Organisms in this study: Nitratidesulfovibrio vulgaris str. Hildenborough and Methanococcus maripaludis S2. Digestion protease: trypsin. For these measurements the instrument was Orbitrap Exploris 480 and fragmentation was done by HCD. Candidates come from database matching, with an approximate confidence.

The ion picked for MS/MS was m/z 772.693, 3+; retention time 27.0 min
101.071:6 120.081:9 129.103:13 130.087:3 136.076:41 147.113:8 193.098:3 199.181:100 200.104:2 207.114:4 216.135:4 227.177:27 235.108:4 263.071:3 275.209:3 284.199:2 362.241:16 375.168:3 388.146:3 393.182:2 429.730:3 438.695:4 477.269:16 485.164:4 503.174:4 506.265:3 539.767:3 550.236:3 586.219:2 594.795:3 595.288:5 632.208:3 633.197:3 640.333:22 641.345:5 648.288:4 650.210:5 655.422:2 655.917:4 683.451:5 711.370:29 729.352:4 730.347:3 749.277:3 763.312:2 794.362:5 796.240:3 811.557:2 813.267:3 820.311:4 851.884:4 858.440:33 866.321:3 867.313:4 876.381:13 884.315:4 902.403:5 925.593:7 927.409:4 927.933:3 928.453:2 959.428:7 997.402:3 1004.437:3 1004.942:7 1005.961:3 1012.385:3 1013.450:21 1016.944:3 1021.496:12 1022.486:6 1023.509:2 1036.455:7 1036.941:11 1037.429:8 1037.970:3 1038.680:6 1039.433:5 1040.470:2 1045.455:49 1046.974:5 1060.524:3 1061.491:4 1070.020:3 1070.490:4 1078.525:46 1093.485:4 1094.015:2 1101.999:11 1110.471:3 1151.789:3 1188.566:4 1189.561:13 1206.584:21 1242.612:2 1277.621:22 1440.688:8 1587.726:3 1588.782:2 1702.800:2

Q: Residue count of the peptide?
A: 20 residues in total.

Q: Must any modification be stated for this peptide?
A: Modified: yes (oxidation on M8).

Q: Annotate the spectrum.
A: a2 199.181, y18 2+ 1045.455, y9 1078.525, Imm-Y 136.076, y7 858.440, y6 711.370, b2 227.177, y5 640.333, y11 1277.621, y10 1206.584, y18-CH4SO 2+ 1013.450, y4 477.269, y3 362.241, y1-H2O 129.103, y10-NH3 1189.561, b8 876.381, y8 1021.496, y18-NH3 2+ 1036.941, y19 2+ 1101.999, Imm-F 120.081, y12 1440.688, y1 147.113, y16 2+ 959.428, Imm-Q 101.071, y13 2+ 794.362, y15 2+ 902.403, y10-NH3 2+ 595.288, y14 2+ 851.884, y10-H2O 1188.566, y19-NH3 2+ 1093.485, internal-YA 235.108, internal-SK 216.135, b7 729.352, internal-YA-CO 207.114, y9-NH3 1061.491, y9 2+ 539.767, y2 275.209, y13 1587.726, y17 2+ 1016.944, y1-NH3 130.087, internal-GDNT 388.146, y10-H2O 2+ 594.795, internal-DM[+15.9949] 263.071, y9-H2O 1060.524, internal-AQ 200.104, b3 284.199

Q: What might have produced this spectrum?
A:
1. IIGDNTDM[+15.9949]YAQGYFAYDSKK (0.99)

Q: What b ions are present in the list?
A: b2, b3, b7 and b8.

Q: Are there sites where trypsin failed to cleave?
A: 1: after K19.

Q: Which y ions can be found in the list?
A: y1, y2, y3, y4, y5, y6, y7, y8, y9, y10, y11, y12, y13, y14, y15, y16, y17, y18 and y19.